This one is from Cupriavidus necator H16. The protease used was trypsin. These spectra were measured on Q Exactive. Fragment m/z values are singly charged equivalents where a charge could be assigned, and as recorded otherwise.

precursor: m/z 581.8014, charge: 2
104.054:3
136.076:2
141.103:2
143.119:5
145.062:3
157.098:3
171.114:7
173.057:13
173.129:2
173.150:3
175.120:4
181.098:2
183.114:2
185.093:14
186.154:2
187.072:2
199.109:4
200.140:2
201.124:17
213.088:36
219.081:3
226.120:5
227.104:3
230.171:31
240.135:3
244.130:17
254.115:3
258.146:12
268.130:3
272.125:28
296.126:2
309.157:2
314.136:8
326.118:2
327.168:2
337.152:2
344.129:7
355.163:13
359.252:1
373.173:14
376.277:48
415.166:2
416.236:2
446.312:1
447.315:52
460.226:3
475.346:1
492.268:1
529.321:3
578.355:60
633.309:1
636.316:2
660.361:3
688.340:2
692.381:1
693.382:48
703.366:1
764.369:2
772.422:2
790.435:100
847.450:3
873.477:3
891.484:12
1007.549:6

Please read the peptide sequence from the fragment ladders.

A precursor at m/z 581.8014 with charge 2+ means a neutral mass of 1161.588 Da.

y series, reading in from the C-terminus, initial value water plus a proton (19.018):
y1 376.277: +357.259 = K(+229.16)
y2 447.315: +71.038 = A
y3 578.355: +131.040 = M
y4 693.382: +115.027 = D
y5 790.435: +97.053 = P
y6 891.484: +101.049 = T
What remains between the final y ion and the whole peptide (MH+)? 271.11 = a gap that fits D + R (order open)

b series, N-terminal residue first, counted from a proton (1.007):
b2 173.057: +172.050 = a gap that fits D + G (order open)
b3 272.125: +99.068 = V
b4 373.173: +101.048 = T

These steps get as far as [172.050 Da]VTPDMAK[TMT6plex], leaving the gaps open.

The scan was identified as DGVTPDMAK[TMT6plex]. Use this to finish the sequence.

172.050: DG, 172.048 by calculation
Peptide mass: 1161.590 Da (calculated).

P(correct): 99%
Annotation: 790.435 (y5) | 578.355 (y3) | 447.315 (y2) | 693.382 (y4) | 376.277 (y1) | 213.088 (int PD) | 230.171 (cleaved tag) | 272.125 (b3) | 201.124 (int VT) | 244.130 (a3) | 185.093 (int PD-CO) | 373.173 (b4) | 173.057 (b2) | 355.163 (b4-H2O) | 258.146 (int GVT) | 891.484 (y6) | 314.136 (int TPD) | 344.129 (int PDM) | 171.114 (int TP-CO) | 199.109 (int TP) | 145.062 (a2) | 873.477 (y6-H2O) | 157.098 (int GV) | 240.135 (int GVT-H2O) | 104.054 (imm M) | 254.115 (b3-H2O) | 296.126 (int TPD-H2O) | 772.422 (y5-H2O) | 415.166 (int PDMA) | 173.129 (int VT-CO) | 183.114 (int VT-H2O) | 181.098 (int TP-H2O) | 359.252 (y1-NH3)